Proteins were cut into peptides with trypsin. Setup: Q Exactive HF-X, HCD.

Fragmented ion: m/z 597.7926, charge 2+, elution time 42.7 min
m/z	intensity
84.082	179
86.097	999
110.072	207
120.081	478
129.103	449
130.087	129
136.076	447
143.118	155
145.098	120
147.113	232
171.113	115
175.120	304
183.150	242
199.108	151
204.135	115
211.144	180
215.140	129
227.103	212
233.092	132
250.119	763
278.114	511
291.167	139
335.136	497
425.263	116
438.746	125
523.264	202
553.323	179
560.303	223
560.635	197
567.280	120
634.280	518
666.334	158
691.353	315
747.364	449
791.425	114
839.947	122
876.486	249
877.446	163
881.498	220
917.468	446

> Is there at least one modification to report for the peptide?
None.

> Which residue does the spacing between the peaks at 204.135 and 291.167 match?
The step is 87.032; serine (S) has residue mass 87.032 and matches it.

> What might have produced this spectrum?
NYGLLGGNDSGK (confidence 0.99)

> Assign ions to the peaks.
84.082 → Imm-K-NH3
86.097 → Imm-L/I
129.103 → y(1)-H2O
130.087 → y(1)-NH3
136.076 → Imm-Y
143.118 → int. GL-CO
147.113 → y(1)
171.113 → int. GL
204.135 → y(2)
250.119 → a(2)
278.114 → b(2)
291.167 → y(3)
335.136 → b(3)
634.280 → y(7)
747.364 → y(8)
917.468 → y(10)
Probable second peptide in the scan: AAAHTAPAPEPLVYEAGK/3 at m/z 598.31, with b(6) 523.264, y(5) 567.280, b(8) 691.353, y(8) 876.486